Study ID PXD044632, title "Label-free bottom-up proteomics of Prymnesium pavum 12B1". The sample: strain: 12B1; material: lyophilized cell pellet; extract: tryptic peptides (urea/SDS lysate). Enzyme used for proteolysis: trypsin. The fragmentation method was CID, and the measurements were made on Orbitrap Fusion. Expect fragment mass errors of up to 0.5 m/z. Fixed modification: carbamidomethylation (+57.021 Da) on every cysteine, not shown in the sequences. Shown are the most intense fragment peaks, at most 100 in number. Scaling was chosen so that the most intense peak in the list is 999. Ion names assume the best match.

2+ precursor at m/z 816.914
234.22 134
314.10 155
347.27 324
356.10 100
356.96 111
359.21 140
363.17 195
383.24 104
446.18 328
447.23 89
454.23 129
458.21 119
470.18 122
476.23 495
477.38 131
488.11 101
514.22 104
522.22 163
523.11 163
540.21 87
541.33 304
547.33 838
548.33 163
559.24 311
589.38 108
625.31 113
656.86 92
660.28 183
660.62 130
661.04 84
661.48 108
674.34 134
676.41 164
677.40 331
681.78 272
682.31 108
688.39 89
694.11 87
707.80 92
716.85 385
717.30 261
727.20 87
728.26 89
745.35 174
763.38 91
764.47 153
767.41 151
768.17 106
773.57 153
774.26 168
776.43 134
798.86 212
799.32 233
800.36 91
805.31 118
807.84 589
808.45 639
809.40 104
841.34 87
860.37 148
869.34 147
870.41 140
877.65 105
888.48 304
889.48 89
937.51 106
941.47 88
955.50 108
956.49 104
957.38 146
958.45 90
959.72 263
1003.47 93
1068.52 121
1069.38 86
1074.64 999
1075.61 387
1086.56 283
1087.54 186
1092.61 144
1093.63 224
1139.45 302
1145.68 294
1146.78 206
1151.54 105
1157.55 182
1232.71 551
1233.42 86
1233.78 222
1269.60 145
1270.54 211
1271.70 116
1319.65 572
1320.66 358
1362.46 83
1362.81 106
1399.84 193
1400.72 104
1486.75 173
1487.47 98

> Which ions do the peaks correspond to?
| m/z | ion |
|---|---|
| 234.22 | y2 |
| 314.10 | b3 |
| 347.27 | y3 |
| 383.24 | b4-H2O |
| 470.18 | b5-H2O |
| 476.23 | y4 |
| 477.38 | y4 M+1 |
| 541.33 | b6-H2O |
| 547.33 | y5 |
| 548.33 | y5 M+1 |
| 559.24 | b6 |
| 660.28 | y6 or y13++ |
| 674.34 | b7 |
| 716.85 | y14++ |
| 745.35 | b8 |
| 773.57 | y7 |
| 807.84 | p-H2O++ |
| 860.37 | b9 |
| 888.48 | y8 |
| 889.48 | y8 M+1 |
| 955.50 | b10-H2O |
| 1068.52 | b11-H2O |
| 1069.38 | b11-H2O M+1 |
| 1074.64 | y10 |
| 1075.61 | y10 M+1 |
| 1086.56 | b11 |
| 1087.54 | b11 M+1 |
| 1145.68 | y11 |
| 1146.78 | y11 M+1 |
| 1157.55 | b12 |
| 1232.71 | y12 |
| 1319.65 | y13 |
| 1320.66 | y13 M+1 |
| 1399.84 | b14 |
| 1400.72 | b14 M+1 |
| 1486.75 | b15 |

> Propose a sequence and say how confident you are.
AELSSADADLIAELSK
Probability: 99%

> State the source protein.
Uncharacterized protein (AB1Y20_007723, A0AB34IVP7), residues 397 to 412.

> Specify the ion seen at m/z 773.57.
m/z 773.57 is due to y7, that is, the last 7 residues (LIAELSK), charge 1+.